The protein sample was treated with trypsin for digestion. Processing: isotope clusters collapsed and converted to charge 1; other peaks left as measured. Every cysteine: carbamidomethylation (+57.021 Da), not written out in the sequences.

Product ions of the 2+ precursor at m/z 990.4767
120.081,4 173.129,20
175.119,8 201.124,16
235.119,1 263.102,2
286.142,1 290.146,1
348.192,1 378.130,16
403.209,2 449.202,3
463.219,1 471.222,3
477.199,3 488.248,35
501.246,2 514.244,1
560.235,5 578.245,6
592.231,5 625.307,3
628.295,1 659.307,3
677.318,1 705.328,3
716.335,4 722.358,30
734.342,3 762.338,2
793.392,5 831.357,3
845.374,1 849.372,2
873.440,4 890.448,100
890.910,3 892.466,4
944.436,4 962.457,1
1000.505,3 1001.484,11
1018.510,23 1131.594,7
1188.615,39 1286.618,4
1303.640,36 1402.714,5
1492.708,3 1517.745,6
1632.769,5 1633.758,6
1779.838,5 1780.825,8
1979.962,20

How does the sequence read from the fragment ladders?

Neutral mass 1978.939 Da (precursor m/z 990.4767, 2+).

y ions, from the C-terminus, starting at water plus a proton (19.018):
y1 175.119: +156.101 = R
y2 290.146: +115.027 = D
y4 488.248: +198.102 = tentatively P + T, order unknown
y5 625.307: +137.059 = H
y6 722.358: +97.051 = P
y7 793.392: +71.034 = A
y8 890.448: +97.056 = P
y9 1018.510: +128.062 = Q
y10 1131.594: +113.084 = L/I
y11 1188.615: +57.021 = G
y12 1303.640: +115.025 = D
y13 1402.714: +99.074 = V
y14 1517.745: +115.031 = D
y15 1632.769: +115.024 = D
y16 1779.838: +147.069 = F
Subtract the last y ion from the whole peptide (MH+): 200.11 = tentatively L/I + S, or T + V, order unknown

In the b series, reading runs from the N-terminus and begins at a proton (1.007):
b2 201.124: +200.117 = tentatively L/I + S, or T + V, order unknown
b3 348.192: +147.068 = F
b4 463.219: +115.027 = D
b5 578.245: +115.026 = D
b6 677.318: +99.073 = V
b8 849.372: +172.054 = tentatively D + G, order unknown
b9 962.457: +113.085 = L/I
b ion 1492.708: +530.251 = residues left unassigned

Putting the steps together: [gap 200.117]FDDVDGLQPAPH[gap 198.102]DR. This is not a full sequence. L is written for L/I.

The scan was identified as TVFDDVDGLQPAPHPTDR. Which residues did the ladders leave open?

200.117: TV, 200.116 by calculation
198.102: PT, 198.100 by calculation
Total: 1978.938 Da calculated, 1978.939 Da from the precursor.

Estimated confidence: high, 99%
Peaks accounted for:
y8: 890.45
y11: 1188.62
y12: 1303.64
y4: 488.25
y6: 722.36
y9: 1018.51
a2: 173.13
precursor: 1979.96
b2: 201.12
int FDD: 378.13
y9-17: 1001.48
y1: 175.12
y10: 1131.59
b5: 578.25
y14: 1517.75
y13: 1402.71
b5-18: 560.24
y16: 1779.84
y15: 1632.77
y7: 793.39
immonium F: 120.08
y12-17: 1286.62
b9-18: 944.44
b8-18: 831.36
int VFDD: 477.20
y5: 625.31
b14: 1492.71
y9-18: 1000.51
y4-17: 471.22
b6-18: 659.31
y6-17: 705.33
int PAPH: 403.21
y9-17^2+: 501.25
int FD: 263.10
b8: 849.37
b9: 962.46
b6: 677.32
y2: 290.15
int PH: 235.12
int DGL: 286.14
b3: 348.19
b4: 463.22